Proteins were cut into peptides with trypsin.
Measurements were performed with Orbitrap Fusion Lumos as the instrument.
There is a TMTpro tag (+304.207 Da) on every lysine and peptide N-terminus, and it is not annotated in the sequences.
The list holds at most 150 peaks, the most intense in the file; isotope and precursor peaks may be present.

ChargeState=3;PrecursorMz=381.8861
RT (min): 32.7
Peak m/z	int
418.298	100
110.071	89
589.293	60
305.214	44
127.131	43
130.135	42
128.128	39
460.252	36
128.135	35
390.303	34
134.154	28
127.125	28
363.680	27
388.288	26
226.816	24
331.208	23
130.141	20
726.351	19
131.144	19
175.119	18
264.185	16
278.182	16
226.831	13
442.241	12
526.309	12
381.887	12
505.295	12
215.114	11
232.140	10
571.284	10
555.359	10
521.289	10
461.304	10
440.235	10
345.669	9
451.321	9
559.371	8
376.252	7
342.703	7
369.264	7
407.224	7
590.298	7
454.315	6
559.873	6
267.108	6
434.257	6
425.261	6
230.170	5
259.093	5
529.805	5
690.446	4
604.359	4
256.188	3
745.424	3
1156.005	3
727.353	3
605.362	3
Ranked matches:
1. LHEEVGR (prob. 0.99)
Formula: C43[13C]7H83N13[15N]2O15; Monoisotopic mass: 1142.6369 Da; Precursor error: -0.3 ppm; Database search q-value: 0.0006; Measured neutral mass: 1142.636 Da; Order not fixed by the main ion series: none
Ion assignments: b1 (418.30), H immonium (110.07), y5 (589.29), cleaved tag (305.21), tag reporter (127.13), tag reporter (130.14), tag reporter (128.13), y4 (460.25), tag reporter (128.14), a1 (390.30), tag reporter (134.15), tag reporter (127.13), y6++ (363.68), y3 (331.21), tag reporter (130.14), y6 (726.35), tag reporter (131.14), y1 (175.12), b2++ (278.18), y4-H2O (442.24), prec+++ (381.89), y2-NH3 (215.11), y2 (232.14), y5-H2O (571.28), b2 (555.36), b3++ (342.70), b4++ (407.22), y5 M+1 (590.30), internal-HE (267.11), internal-EE (259.09), y6 M+1 (727.35)